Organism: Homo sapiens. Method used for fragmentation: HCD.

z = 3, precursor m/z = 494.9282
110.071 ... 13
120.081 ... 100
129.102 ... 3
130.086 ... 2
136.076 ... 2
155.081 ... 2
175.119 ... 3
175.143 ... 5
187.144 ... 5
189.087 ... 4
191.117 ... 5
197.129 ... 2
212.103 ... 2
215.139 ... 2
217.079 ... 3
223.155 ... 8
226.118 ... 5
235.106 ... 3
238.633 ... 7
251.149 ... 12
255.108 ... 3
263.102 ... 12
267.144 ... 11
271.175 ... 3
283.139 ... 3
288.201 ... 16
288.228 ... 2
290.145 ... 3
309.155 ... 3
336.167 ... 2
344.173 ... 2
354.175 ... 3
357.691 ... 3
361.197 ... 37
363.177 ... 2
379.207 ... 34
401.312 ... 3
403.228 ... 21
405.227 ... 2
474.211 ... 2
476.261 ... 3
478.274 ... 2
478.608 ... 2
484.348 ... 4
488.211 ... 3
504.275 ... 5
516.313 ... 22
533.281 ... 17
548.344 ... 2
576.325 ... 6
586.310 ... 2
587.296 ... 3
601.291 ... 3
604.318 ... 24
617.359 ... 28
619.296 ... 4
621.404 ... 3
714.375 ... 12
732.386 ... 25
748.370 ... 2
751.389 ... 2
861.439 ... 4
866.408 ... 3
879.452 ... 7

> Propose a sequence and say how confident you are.
HIQPGAFDTLDRL (99%)

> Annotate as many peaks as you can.
m/z 110.071: immonium H
m/z 120.081: immonium F
m/z 155.081: int PG
m/z 187.144: int TL-CO
m/z 189.087: int DT-CO
m/z 197.129: int TL-H2O
m/z 215.139: int TL
m/z 217.079: int DT
m/z 223.155: a2+
m/z 226.118: int QP
m/z 235.106: int FD-CO
m/z 238.633: b4++
m/z 251.149: b2+
m/z 263.102: int FD
m/z 267.144: b5++
m/z 271.175: y2-NH3+
m/z 283.139: int QPG
m/z 288.201: y2+
m/z 354.175: int QPGA
m/z 357.691: y6-H2O++
m/z 361.197: b3-H2O+
m/z 379.207: b3+
m/z 403.228: y3+
m/z 476.261: b4+
m/z 488.211: int PGAFD
m/z 516.313: y4+
m/z 533.281: b5+
m/z 576.325: a6+
m/z 586.310: b6-H2O+
m/z 587.296: b6-NH3+
m/z 604.318: b6+
m/z 617.359: y5+
m/z 714.375: y6-H2O+
m/z 732.386: y6+
m/z 751.389: b7+
m/z 861.439: y7-H2O+
m/z 866.408: b8+
m/z 879.452: y7+